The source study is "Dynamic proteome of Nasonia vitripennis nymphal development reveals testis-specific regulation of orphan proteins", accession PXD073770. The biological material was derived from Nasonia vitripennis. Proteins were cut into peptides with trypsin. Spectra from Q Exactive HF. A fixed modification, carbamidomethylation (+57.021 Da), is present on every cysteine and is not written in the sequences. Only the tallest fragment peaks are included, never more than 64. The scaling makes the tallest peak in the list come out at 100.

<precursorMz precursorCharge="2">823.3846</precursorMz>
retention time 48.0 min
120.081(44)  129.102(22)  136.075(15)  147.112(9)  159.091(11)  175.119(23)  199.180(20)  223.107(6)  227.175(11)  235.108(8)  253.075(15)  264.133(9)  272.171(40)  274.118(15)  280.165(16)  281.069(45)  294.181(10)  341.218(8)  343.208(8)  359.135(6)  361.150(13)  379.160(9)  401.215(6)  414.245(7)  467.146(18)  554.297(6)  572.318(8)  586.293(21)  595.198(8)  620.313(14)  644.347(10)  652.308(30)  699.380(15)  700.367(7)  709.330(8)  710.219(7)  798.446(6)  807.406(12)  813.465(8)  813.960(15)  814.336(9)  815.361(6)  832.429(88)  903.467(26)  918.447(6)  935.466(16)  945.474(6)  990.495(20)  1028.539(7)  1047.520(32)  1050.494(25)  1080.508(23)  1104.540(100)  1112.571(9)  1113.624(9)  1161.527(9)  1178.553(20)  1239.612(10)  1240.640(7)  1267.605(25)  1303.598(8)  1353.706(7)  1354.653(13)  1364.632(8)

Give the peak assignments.
F immonium	120.081
Y immonium	136.075
y1	175.119
SF internal	235.108
a3	264.133
y2	272.171
b3-H2O	274.118
y3	343.208
b4-H2O	361.150
b4	379.160
y4	414.245
y6	572.318
b9	814.336
y8	832.429
y9	903.467
y10	990.495
y11	1047.520
y12	1104.540
y13	1267.605

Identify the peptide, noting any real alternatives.
GSFSYGGSAPYSAAAPR (confidence 99%)
Likely interfering peptide: LINPNM[Oxidation]M[Oxidation]VLGQEPR, 2+, precursor 822.42. Ions: b2 227.175, b3 341.218, y3 401.215, y5 586.293, y6 699.380, y7 798.446, y8 945.474